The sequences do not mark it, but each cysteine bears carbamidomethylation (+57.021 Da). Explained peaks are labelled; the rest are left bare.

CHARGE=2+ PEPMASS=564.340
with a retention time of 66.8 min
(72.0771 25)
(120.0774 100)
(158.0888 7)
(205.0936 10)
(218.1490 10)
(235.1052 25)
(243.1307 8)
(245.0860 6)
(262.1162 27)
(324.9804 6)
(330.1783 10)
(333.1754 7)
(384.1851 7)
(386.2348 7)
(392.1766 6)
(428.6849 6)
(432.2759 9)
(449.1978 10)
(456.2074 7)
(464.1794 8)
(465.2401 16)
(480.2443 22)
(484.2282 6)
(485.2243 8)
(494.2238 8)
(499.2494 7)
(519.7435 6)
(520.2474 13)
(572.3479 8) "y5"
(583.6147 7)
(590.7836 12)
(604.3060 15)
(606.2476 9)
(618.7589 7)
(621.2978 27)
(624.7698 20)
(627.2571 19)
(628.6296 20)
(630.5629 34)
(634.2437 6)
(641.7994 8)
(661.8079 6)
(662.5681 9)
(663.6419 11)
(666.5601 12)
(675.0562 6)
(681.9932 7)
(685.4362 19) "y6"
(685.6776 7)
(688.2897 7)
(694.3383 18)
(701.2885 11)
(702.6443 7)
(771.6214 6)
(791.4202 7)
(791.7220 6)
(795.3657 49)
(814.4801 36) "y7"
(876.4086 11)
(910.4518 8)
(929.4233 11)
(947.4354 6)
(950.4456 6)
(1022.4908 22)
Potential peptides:
* SLLELNLGIR: highly likely
Modified residues: none
Monoisotopic mass: 1126.6710 Da
Intensity explained: 7%
Bond coverage: 3 of 9
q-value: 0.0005
Observed mass: 1126.665 Da
Order not fixed by the main ion series: S1-L3, N6-R10

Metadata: organism=Cuniculiplasma divulgatum. Conditions of this sample: strain: S5 (JCM 30642T); material: cells; medium: modified DSMZ medium 88. Proteins were digested with trypsin.